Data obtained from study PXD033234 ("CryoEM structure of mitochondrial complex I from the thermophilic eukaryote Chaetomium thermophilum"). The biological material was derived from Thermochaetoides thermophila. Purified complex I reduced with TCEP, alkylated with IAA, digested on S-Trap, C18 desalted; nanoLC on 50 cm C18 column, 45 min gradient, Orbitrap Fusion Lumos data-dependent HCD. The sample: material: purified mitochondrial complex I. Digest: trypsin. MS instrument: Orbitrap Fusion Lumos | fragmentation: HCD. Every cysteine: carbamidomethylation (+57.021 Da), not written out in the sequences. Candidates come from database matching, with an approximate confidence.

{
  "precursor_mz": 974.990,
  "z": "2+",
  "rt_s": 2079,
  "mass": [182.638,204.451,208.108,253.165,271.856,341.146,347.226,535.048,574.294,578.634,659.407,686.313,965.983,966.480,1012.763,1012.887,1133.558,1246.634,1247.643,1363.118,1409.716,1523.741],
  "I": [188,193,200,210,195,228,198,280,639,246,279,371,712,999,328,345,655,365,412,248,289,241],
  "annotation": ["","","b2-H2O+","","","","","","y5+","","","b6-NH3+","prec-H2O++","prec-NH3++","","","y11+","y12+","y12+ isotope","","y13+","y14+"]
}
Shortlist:
1. QPSLNYLSTAQTAPNSTR | 90%
Calculated monoisotopic mass: 1947.9650 Da | Explained intensity: 62% | Cleavages seen: 5 of 17 | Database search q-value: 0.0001 | Protein's organism: Chaetomium thermophilum | Observed mass: 1947.965 Da | Order taken from the database: Q1-L4, S8-A13, P14-R18